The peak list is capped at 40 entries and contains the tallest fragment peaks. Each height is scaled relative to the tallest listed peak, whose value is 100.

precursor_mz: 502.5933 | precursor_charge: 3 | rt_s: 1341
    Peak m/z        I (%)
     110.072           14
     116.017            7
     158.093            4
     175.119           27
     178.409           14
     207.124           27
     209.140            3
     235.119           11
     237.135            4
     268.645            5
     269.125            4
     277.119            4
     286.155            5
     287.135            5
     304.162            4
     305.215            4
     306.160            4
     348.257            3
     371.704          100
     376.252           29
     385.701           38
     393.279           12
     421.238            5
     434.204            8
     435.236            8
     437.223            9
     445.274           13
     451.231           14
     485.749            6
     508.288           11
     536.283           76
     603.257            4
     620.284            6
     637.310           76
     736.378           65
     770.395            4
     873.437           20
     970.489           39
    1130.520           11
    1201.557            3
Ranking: {"(tmtpro)-AC(cam)PHVWFER": "high, 99%"}
Modifications: a TMTpro tag on the N-terminus and carbamidomethylation on C2; Formula: C63[13C]7H101N17[15N]2O16S; Mass error: +0.7 ppm; Intensity explained: 76%
Marked peaks: 110.07 H immonium, 158.09 y1-NH3, 175.12 y1, 207.12 int(PH-CO), 209.14 int(HV-CO), 235.12 int(PH), 237.14 int(HV), 277.12 int(FE), 286.16 int(VW), 287.14 y2-NH3, 304.16 y2, 305.22 intact tag, 348.26 a1, 376.25 b1, 385.70 b4++, 434.20 y3-NH3, 435.24 b5++, 437.22 y6++, 451.23 y3, 485.75 y7++, 508.29 a2, 536.28 b2, 620.28 y4-NH3, 637.31 y4, 736.38 y5, 770.40 b4, 873.44 y6, 970.49 y7, 1130.52 y8

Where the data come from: Source species: Homo sapiens. The sample: strain: HCT116; material: cell lysate; extract: soluble fraction after 48-58 °C heat gradient; multiplexed treatments: water control, O-acetyl-ADP-ribose, ADP-ribose, nicotinamide, NAD, AMP (1 mM each). Proteins were subjected to digestion with trypsin. The peptide ions were fragmented by HCD; the mass spectrometer was Orbitrap Fusion Lumos.